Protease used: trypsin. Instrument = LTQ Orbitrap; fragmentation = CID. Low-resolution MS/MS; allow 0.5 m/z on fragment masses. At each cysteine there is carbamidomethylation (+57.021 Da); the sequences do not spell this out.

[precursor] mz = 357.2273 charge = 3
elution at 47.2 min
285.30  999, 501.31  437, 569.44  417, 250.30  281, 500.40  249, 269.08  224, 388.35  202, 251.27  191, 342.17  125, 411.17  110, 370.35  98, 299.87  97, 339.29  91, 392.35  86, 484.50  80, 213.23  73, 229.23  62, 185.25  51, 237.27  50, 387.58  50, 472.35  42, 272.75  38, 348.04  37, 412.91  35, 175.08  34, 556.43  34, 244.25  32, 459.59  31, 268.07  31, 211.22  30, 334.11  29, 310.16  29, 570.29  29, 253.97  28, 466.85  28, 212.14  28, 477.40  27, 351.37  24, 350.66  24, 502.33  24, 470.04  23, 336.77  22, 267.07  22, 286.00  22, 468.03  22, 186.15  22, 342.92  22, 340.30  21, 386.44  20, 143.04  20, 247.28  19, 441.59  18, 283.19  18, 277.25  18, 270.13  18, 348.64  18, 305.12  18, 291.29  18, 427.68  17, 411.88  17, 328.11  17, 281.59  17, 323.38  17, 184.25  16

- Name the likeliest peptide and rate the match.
  HIHIPLLAR (0.99)

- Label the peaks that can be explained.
  175.08 (y(1)) | 285.30 (y(5)++) | 299.87 (b(5)++) | 342.17 (y(6)++ or y(3)-NH3) | 388.35 (b(3)) | 466.85 (y(8)++) | 472.35 (y(4)) | 501.31 (b(4)) | 502.33 (b(4) M+1) | 569.44 (y(5)) | 570.29 (y(5) M+1)

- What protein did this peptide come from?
  Retinol dehydrogenase 14 (Rdh14, Q9ERI6), residues 255 to 263.

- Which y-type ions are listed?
  y1, y4, y5 and y8.

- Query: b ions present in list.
  b3, b4 and b5.

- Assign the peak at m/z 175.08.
  mz=175.08; ion=y(1); description=the last residue (R), charge 1+